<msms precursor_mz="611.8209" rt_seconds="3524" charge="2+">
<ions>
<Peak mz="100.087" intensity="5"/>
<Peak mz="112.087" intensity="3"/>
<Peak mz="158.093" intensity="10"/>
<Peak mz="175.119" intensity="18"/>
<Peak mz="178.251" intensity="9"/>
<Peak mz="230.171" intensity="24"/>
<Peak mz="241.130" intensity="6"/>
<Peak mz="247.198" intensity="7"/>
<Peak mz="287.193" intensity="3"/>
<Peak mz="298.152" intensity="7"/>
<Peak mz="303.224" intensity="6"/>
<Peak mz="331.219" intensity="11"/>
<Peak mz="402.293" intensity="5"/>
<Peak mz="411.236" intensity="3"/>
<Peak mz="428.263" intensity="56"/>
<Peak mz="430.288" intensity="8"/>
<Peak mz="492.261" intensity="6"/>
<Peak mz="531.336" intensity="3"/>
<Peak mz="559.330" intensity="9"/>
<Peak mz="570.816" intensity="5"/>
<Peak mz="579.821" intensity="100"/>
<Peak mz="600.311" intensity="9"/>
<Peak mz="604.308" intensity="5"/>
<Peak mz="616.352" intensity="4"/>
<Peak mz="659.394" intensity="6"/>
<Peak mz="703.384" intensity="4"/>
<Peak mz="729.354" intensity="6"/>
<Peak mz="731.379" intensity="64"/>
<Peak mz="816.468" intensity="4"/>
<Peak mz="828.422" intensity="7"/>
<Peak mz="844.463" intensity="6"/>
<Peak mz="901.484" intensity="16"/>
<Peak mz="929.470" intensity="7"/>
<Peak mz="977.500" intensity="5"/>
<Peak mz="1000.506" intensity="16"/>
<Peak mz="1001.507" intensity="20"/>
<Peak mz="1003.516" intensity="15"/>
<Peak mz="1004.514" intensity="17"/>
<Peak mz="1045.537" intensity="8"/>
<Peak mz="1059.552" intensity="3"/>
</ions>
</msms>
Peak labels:
y1+: 175.119
y4+: 492.261
b1+: 331.219
b2+: 430.288
b3+: 559.330
b4+: 616.352
b5+: 731.379
b6+: 844.463
b7+: 901.484
y1-NH3+: 158.093
y4-CH4SO+: 428.263
y6-CH4SO+: 600.311
y7-CH4SO+: 729.354
y8-CH4SO+: 828.422
a1+: 303.224
a2+: 402.293
a3+: 531.336
a5+: 703.384
a6+: 816.468
parent-CH4SO++: 579.821
Imm-R-NH3: 112.087
whole tag: 230.171
Peptide: [TMT6plex]-TVEGDLGM[Oxidation]R (99%)
Modifications: a TMT 6/10/11-plex tag on the N-terminus and oxidation on M8
Chemical formula: C47[13C]4H88N13[15N]O18S
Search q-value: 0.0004
Source protein: Glutamate mutase, MutL (Dhaf_4402, B8FVK5)
Organism: Desulfitobacterium hafniense
Residues whose order the peaks leave open: none

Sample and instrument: The sample derives from Desulfitobacterium hafniense DCB-2. Sample conditions: strain: DCB-2; material: cells; extract: OFF-Gel peptide fraction; fraction: 01. Proteins were subjected to digestion with trypsin. How were the spectra acquired? On Orbitrap Fusion Lumos, using HCD.